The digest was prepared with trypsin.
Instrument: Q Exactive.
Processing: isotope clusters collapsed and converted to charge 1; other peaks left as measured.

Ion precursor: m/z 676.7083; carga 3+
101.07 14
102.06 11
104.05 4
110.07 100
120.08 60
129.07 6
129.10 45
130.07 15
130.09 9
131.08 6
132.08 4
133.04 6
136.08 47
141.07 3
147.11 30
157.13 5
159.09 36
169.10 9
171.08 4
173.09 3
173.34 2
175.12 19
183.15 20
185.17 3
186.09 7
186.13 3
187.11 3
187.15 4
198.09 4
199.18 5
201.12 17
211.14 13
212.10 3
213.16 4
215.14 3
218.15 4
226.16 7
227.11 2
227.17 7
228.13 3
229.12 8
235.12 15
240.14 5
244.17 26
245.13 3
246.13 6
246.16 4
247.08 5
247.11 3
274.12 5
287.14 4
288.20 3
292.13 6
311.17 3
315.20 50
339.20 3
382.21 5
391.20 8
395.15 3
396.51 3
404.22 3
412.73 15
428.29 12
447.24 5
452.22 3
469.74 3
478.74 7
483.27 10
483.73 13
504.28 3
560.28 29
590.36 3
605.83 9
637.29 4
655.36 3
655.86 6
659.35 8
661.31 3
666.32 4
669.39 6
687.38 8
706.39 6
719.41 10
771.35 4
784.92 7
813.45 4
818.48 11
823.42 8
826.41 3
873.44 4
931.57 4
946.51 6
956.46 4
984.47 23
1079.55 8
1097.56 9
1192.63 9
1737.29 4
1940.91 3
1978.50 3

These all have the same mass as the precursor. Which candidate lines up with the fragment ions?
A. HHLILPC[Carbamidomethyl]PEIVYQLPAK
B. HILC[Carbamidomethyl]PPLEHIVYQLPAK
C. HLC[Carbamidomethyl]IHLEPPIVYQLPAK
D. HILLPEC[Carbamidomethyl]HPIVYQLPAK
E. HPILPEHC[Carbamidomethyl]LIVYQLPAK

Result: E, HPILPEHC[Carbamidomethyl]LIVYQLPAK.

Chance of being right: 0.99
What each peak is: {"147.11": "y1 +K", "218.15": "y2 +A", "315.20": "y3 +P", "428.29": "y4 +L", "719.41": "y6 +YQ", "818.48": "y7 +V", "931.57": "y8 +I", "235.12": "b2 +HP", "687.38": "b6", "412.73": "b7^2 +H", "984.47": "b8 +C[Carbamidomethyl]", "1097.56": "b9 +L", "605.83": "b10^2 +I", "655.36": "b11^2 +V", "129.10": "y1-H2O", "130.09": "y1-NH3", "201.12": "y2-NH3", "483.73": "b8-H2O^2", "1079.55": "b9-H2O", "1192.63": "b10-H2O", "169.10": "int(PA)", "183.15": "int(PI-CO)", "185.17": "int(IV-CO)", "199.18": "int(IL-CO)", "211.14": "int(PI)", "213.16": "int(IV)", "227.17": "int(IL)", "246.13": "int(C[Carbamidomethyl]L-CO)", "274.12": "int(C[Carbamidomethyl]L)", "292.13": "int(YQ)", "339.20": "int(QLP)", "391.20": "int(VYQ)", "504.28": "int(IVYQ)", "101.07": "imm(Q)", "102.06": "imm(E)", "110.07": "imm(H)", "133.04": "imm(C(cam))", "136.08": "imm(Y)"}